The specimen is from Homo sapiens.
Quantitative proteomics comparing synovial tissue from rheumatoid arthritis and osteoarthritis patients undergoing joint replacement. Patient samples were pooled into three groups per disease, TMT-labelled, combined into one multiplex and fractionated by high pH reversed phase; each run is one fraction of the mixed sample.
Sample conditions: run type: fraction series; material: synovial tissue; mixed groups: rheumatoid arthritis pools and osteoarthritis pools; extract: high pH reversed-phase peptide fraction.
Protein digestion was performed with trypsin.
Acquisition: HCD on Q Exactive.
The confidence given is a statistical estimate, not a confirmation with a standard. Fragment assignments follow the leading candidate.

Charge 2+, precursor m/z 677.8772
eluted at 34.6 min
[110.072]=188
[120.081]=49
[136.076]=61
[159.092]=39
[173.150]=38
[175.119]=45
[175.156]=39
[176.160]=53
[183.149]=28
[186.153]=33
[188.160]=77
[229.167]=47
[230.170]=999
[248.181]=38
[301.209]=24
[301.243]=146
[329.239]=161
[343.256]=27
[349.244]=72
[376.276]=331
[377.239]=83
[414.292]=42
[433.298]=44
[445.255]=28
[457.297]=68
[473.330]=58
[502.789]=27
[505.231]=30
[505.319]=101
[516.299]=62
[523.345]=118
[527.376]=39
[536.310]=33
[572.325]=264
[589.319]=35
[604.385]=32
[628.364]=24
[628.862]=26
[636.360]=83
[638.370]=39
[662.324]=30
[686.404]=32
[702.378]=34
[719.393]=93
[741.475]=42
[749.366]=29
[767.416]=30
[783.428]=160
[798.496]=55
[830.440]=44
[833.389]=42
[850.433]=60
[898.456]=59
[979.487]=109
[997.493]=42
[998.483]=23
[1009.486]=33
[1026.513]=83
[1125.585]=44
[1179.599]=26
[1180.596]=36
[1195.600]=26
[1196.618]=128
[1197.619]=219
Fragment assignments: y1 = 376.276, y2 = 505.319, y3 = 636.360, y4 = 783.428, y5 = 898.456, y6 = 1026.513, b1 = 329.239, b2 = 457.297, b3 = 572.325, b4 = 719.393, b5 = 850.433, y6-NH3 = 1009.486, a1 = 301.243, imm F = 120.081, cleaved tag = 230.170
Peptide matches:
* [+229.1629]-VQDFMEK[+229.1629] (99%)
Modifications: a TMT 6/10/11-plex tag on the N-terminus and a TMT 6/10/11-plex tag on K7
Error: +2.2 ppm
Bonds covered: 6 of 6
Neutral mass: 1353.740 Da
Order taken from the database: none